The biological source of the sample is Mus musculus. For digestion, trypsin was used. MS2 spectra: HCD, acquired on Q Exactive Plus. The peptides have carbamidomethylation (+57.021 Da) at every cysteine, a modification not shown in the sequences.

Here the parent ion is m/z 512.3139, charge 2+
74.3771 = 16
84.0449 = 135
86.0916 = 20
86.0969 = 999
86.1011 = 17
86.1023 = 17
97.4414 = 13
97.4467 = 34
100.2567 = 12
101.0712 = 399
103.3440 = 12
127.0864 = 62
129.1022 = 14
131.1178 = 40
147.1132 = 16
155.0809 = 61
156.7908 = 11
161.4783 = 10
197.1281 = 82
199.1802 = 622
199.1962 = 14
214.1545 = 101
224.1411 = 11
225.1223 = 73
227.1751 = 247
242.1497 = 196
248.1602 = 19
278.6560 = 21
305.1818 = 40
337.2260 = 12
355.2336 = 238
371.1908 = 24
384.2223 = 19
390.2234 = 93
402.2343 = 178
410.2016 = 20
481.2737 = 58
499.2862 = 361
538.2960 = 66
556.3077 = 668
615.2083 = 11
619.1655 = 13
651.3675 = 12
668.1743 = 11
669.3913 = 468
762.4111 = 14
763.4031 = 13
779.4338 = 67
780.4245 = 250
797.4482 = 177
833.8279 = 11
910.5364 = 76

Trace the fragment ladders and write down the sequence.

The precursor appears at m/z 512.3139 with charge 2+; its neutral mass is 1022.613 Da.

y series, reading in from the C-terminus, initial value water plus a proton (19.018):
y1 147.1132: +128.0954 = K
y2 248.1602: +101.0470 = T
y3 305.1818: +57.0216 = G
y4 402.2343: +97.0525 = P
y5 499.2862: +97.0519 = P
y6 556.3077: +57.0215 = G
y7 669.3913: +113.0836 = L/I
y8 797.4482: +128.0569 = Q
y9 910.5364: +113.0882 = L/I
Final y -> MH+: 113.08 = L/I

Beginning at a proton (1.007), read the b ions from the N-terminus:
b2 227.1751: +226.1678 = tentatively L/I + L/I
b3 355.2336: +128.0585 = Q

Peptide: ILQLGPPGTK | calculated mass: 1022.612 Da. The masses do not tell L from I, so that choice is not read from the ladders.

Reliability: 0.99
Peaks accounted for:
* 147.1132 = y1
* 248.1602 = y2
* 305.1818 = y3
* 402.2343 = y4
* 499.2862 = y5
* 556.3077 = y6
* 278.6560 = y6(2+)
* 669.3913 = y7
* 797.4482 = y8
* 910.5364 = y9
* 227.1751 = b2
* 355.2336 = b3
* 129.1022 = y1-H2O
* 384.2223 = y4-H2O
* 481.2737 = y5-H2O
* 538.2960 = y6-H2O
* 779.4338 = y8-H2O
* 780.4245 = y8-NH3
* 390.2234 = y8-H2O(2+)
* 337.2260 = b3-H2O
* 199.1802 = a2
* 127.0864 = internal GP-CO
* 155.0809 = internal GP
* 214.1545 = internal LQ-CO
* 242.1497 = internal LQ
* 84.0449 = immonium Q-NH3
* 86.0969 = immonium L/I
* 101.0712 = immonium Q